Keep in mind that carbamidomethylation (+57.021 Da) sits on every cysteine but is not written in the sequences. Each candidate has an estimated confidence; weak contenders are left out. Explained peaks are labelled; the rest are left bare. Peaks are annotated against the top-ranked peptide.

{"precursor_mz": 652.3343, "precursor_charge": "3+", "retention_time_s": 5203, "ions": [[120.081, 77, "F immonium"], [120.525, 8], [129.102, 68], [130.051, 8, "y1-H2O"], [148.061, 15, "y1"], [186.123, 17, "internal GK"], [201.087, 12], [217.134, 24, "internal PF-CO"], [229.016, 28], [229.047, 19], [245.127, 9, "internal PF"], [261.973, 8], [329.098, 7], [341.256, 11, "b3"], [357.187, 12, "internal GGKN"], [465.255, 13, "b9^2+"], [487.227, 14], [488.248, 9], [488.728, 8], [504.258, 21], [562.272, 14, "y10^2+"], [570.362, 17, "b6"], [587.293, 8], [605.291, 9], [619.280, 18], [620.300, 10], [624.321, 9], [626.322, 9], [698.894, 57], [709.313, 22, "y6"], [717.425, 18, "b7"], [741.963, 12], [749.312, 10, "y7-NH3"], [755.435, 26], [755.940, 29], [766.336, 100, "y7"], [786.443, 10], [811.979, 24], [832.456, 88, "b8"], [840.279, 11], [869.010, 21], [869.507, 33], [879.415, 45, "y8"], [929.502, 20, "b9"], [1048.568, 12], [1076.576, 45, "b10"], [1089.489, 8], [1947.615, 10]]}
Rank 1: KVLGTAFDPFLGGKNFDE - 0.99
Modified residues: none; Precursor error: -1.3 ppm; Explained intensity: 52%; Species: Homo sapiens

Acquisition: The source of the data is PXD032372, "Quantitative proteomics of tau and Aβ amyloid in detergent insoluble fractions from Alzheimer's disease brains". Sample source (organism): Homo sapiens. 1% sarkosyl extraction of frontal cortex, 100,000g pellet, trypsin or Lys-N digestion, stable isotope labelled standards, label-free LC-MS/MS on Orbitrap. Experimental condition: material: frontal cortex; clinical group: Alzheimer's disease. Proteins were digested with Lys-N. Peptides were fragmented with HCD and the spectra were recorded on Orbitrap Eclipse.